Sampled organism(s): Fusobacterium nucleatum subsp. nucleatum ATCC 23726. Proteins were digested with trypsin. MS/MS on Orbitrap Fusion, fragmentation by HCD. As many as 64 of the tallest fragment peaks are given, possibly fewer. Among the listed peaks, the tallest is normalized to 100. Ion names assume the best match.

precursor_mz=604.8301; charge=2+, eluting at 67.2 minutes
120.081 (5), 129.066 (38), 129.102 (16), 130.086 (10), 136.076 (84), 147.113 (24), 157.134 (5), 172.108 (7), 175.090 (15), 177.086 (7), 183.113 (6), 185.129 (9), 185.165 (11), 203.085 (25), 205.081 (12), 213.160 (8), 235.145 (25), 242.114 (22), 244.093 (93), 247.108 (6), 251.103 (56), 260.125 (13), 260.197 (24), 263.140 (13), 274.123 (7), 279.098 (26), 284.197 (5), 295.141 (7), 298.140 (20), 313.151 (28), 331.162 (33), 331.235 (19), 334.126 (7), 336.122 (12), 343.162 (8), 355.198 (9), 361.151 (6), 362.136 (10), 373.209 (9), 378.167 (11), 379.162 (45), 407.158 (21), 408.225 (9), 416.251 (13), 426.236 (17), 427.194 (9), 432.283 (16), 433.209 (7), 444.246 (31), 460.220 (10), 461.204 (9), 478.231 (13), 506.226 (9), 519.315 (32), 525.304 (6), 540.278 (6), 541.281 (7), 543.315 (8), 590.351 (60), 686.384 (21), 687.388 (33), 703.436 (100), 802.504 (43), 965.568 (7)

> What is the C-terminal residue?
Lysine (K)

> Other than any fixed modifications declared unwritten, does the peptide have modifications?
Nope.

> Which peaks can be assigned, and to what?
mz,ion
129.066,b2
129.102,y1-H2O
130.086,y1-NH3
136.076,imm. Y
147.113,y1
157.134,internal IA-CO
185.129,internal IA
185.165,internal VI-CO
213.160,internal VI
235.145,internal YV-CO
242.114,internal AST-H2O
244.093,b3
251.103,internal DY-CO
260.125,internal AST
260.197,y2
263.140,internal YV
279.098,internal DY
284.197,internal VIA
331.162,internal ASTA
331.235,y3
373.209,internal IAST
378.167,internal DYV
379.162,a4
407.158,b4
432.283,y4
478.231,a5
506.226,b5
519.315,y5
590.351,y6
703.436,y7
802.504,y8
965.568,y9

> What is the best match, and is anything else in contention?
GADYVIASTAIK 99%